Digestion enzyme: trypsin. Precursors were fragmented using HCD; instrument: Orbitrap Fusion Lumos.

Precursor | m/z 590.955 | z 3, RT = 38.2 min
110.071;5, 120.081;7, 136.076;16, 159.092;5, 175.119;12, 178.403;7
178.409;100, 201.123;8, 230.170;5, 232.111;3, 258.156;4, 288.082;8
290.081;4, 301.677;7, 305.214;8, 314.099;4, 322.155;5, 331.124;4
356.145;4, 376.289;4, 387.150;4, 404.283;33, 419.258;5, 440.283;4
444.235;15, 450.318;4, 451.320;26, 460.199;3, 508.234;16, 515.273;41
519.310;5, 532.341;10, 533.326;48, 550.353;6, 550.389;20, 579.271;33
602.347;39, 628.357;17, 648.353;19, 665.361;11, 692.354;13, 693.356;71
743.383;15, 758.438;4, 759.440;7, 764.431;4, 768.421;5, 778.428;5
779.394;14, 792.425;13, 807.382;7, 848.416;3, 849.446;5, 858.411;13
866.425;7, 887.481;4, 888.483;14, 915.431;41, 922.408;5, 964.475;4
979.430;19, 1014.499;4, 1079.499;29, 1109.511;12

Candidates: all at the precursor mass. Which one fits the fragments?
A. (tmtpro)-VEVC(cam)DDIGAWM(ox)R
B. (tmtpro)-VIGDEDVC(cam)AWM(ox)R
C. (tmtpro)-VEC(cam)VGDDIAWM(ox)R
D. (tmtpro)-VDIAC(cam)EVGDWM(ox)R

C; (tmtpro)-VEC(cam)VGDDIAWM(ox)R. Looking at matched b and y ions, we get 8 for A, 5 for B, 15 for C and 5 for D.

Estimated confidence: high
Matched peaks:
159.092  immonium W
175.119  y1
258.156  y2-CH4SO
288.082  int. GDD
305.214  cleaved tag
322.155  y2
376.289  a1
387.150  int. VGDD
404.283  b1
444.235  y3-CH4SO
508.234  y3
515.273  y4-CH4SO
533.326  b2
579.271  y4
628.357  y5-CH4SO
665.361  a3
692.354  y5
693.356  b3
743.383  y6-CH4SO
764.431  a4
792.425  b4
807.382  y6
849.446  b5
858.411  y7-CH4SO
915.431  y8-CH4SO
922.408  y7
964.475  b6
979.430  y8
1014.499  y9-CH4SO
1079.499  b7
Probably mixed in: (tmtpro)-VDEMSQDIVK(tmtpro) (3+, m/z 591.33): y1 451.320, b2 519.310, y2 550.389, b3 648.353, b4 779.394, b5 866.425, b7 1109.511